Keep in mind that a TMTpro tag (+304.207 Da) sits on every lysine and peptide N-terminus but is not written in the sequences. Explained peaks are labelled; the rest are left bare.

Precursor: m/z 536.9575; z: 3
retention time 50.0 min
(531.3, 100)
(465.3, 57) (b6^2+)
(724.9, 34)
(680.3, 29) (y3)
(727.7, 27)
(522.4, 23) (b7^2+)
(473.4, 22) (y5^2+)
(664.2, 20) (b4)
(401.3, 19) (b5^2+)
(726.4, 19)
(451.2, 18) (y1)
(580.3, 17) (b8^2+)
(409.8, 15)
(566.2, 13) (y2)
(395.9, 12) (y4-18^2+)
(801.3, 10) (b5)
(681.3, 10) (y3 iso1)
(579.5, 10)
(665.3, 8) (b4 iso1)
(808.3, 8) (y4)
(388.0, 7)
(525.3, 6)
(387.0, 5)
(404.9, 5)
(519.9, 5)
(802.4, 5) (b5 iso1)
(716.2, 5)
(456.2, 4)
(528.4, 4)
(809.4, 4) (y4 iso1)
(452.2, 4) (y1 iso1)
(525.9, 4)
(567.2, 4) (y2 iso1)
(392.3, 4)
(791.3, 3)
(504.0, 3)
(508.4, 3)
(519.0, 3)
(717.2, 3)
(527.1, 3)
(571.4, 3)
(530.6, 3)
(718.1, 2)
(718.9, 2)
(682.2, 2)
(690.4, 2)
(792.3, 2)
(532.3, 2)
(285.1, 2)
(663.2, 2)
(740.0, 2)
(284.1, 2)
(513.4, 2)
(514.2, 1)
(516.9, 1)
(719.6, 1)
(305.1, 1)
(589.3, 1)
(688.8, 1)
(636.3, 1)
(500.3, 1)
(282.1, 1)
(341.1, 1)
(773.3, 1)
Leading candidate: SSGQHQNDK
How sure: 99%
Modifications: only the fixed ones; Mass error: -0.4 ppm; Bonds covered: 5 of 8; Organism: Homo sapiens

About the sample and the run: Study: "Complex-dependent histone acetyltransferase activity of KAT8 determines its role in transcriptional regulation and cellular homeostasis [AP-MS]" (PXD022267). The sample was obtained from Homo sapiens. The study examines how the acetyltransferase KAT8 acts within the NSL and MSL complexes in human cells. For this interactome part, FLAG-tagged NSL complex members (KANSL2, KANSL3, KAT8) were immunoprecipitated from THP-1 cells and compared with parental THP-1 cells, four replicates each, multiplexed with TMTpro. Anti-FLAG M2 immunoprecipitation from THP-1 lysates, on-bead LysC/trypsin digestion, TMTpro 16-plex labelling, high-pH reversed-phase fractionation into superfractions; nanoAcquity UPLC, 50 cm EasySpray column, Orbitrap Fusion Lumos SPS-MS3. Sample conditions: strain: THP-1; material: cells, anti-FLAG immunoprecipitate; treatment: anti-FLAG pull-down; mixed bait: parental, FLAG-KANSL2, FLAG-KANSL3, FLAG-KAT8. The protease used was trypsin. Precursors were fragmented using CID; instrument: Orbitrap Fusion Lumos. Fragment m/z values are accurate only to about 0.5.